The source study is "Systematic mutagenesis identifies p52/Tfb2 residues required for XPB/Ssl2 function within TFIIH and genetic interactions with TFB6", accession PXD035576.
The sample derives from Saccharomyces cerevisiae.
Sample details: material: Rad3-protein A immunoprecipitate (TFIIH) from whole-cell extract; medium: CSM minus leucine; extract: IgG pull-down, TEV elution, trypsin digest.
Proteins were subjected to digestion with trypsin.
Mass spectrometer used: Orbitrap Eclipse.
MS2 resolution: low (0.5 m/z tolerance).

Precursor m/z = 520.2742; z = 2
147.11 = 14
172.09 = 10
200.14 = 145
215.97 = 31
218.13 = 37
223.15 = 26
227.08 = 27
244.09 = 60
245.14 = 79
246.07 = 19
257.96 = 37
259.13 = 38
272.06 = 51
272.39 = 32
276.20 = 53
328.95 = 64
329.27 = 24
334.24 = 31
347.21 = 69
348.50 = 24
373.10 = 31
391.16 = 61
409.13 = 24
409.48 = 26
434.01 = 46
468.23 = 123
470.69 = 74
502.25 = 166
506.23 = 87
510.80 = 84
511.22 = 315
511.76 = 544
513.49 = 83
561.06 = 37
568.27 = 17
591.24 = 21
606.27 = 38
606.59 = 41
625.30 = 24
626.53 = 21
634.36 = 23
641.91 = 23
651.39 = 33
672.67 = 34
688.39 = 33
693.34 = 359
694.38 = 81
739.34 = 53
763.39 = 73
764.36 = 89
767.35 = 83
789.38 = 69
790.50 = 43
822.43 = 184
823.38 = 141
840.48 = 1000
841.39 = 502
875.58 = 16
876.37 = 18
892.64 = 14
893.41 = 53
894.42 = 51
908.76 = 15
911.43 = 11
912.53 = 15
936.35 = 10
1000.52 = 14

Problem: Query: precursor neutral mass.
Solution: The neutral mass is 1038.534 Da, from (m/z − 1.00728) × 2.

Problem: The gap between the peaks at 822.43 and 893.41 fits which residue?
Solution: The residue matching the gap of 70.98 is alanine (A), residue mass 71.04.

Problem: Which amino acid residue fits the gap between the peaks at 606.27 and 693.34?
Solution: The peaks are 87.07 apart, matching serine (S) with residue mass 87.03.

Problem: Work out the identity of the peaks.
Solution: y1 +K = 147.11, y2 +A = 218.13, y6 = 606.27, y7 +S = 693.34, y8 +F = 840.48, b2 +AK = 200.14, b8 = 822.43, b9 +A = 893.41, y5-NH3 = 502.25, b9-NH3 = 876.37, precursor-H2O^2+ = 511.76, y7 isotope = 694.38, y8 isotope = 841.39

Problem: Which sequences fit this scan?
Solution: AKFSSTAEAK (99%)

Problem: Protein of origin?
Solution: Nuclear segregation protein BFR1 (BFR1, P38934), residues 104 to 113.

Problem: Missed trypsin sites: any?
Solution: Yes; the enzyme missed 1, after K2.

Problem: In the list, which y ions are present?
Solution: y1, y2, y6, y7 and y8.